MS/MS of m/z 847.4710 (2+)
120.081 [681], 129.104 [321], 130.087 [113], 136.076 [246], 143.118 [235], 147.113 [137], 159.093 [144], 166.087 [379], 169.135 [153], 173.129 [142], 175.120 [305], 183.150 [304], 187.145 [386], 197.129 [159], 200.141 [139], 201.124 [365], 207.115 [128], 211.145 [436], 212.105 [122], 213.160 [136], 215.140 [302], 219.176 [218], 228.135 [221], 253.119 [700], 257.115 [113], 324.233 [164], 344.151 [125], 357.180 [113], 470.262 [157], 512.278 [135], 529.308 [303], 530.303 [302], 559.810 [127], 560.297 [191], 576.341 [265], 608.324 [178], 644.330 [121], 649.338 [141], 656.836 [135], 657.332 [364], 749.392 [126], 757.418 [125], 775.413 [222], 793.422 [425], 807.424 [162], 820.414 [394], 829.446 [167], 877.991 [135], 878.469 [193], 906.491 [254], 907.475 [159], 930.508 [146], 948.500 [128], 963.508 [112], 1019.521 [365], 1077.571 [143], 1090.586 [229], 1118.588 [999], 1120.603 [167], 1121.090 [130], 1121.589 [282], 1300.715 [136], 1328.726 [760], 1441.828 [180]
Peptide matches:
#1 VGEALVSHPEVPLISF, probability 98%
PTMs: none
Elemental formula: C79H124N18O23
Monoisotopic mass: 1692.9087 Da
Matched intensity: 36%
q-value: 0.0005
Organism: Homo sapiens
Residues the ladder does not order: V1-A4, V6-H8, P9-E10
Ions assigned: 1118.588 [b11]; 1328.726 [b13]; 253.119 [y2]; 120.081 [Imm-F]; 793.422 [b8]; 166.087 [y1]; 1019.521 [b10]; 129.104 [a2]; 576.341 [y5]; 775.413 [b8-H2O]; 608.324 [b12²⁺]; 470.262 [b5]; 357.180 [b4]

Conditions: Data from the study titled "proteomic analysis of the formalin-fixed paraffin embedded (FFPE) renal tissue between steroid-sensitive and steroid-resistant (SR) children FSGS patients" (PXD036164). Sample source (organism): Homo sapiens. Experimental condition: material: kidney biopsy, formalin-fixed paraffin-embedded; clinical group: focal segmental glomerulosclerosis (children). Digested with trypsin. Fragmentation was carried out by HCD, with Q Exactive HF as the instrument.